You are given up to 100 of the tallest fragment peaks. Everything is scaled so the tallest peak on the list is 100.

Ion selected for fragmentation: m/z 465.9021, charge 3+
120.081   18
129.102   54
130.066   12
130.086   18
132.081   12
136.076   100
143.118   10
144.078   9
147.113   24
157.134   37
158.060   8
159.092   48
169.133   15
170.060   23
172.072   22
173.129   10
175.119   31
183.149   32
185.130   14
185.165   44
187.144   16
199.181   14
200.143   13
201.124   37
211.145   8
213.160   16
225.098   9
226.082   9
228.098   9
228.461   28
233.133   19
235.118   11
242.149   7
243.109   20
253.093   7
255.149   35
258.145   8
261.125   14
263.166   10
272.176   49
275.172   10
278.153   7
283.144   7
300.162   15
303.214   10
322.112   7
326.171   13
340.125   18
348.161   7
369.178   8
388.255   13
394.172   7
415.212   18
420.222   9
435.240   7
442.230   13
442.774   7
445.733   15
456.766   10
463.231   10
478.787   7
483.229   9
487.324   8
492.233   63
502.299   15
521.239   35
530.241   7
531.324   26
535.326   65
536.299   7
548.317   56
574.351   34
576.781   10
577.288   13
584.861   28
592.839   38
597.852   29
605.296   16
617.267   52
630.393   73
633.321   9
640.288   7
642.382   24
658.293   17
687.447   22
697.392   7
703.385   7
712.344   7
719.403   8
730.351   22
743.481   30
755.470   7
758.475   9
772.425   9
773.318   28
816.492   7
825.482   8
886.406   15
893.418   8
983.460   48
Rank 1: IADIPIDHPSCSK
Conf.: 0.99
Close rivals: -
Mods: none
Chemical formula: C60H98N16O20S
Theoretical neutral mass: 1394.6864 Da
Precursor error: -1.4 ppm
Intensity explained: 19%
Cleavages seen: 7 of 12
From protein: Smad nuclear-interacting protein 1 (SNIP1, Q8TAD8)
Residues: 289-301
Observed mass: 1394.684 Da
Fragment matches: 147.113 = y1, 521.239 = y5, 261.125 = y5++, 658.293 = y6, 773.318 = y7, 886.406 = y8, 983.460 = y9, 492.233 = y9++, 185.130 = b2, 129.102 = y1-H2O, 130.086 = y1-NH3, 640.288 = y6-H2O, 483.229 = y9-H2O++, 157.134 = a2
Probable second peptide in the scan: M(+15.99)LSSAYISDHMK (3+), giving 278.153 = y2, 348.161 = b3, 415.212 = y3, 530.241 = y4, 617.267 = y5, 730.351 = y6, 893.418 = y7

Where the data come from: Sample origin: Homo sapiens. Nuclear extracts (5 mg) immunoprecipitated with mNeonGreen-Trap magnetic agarose beads, on-bead trypsin/LysC digestion, C18 StageTip desalting; label-free nanoLC-MS/MS on Orbitrap Exploris 480. Recorded for this sample: strain: HEK-293T; material: nuclear extract; extract: mNeonGreen-Trap immunoprecipitation. The sample was digested using trypsin. MS2 spectra: HCD, acquired on Orbitrap Exploris 480.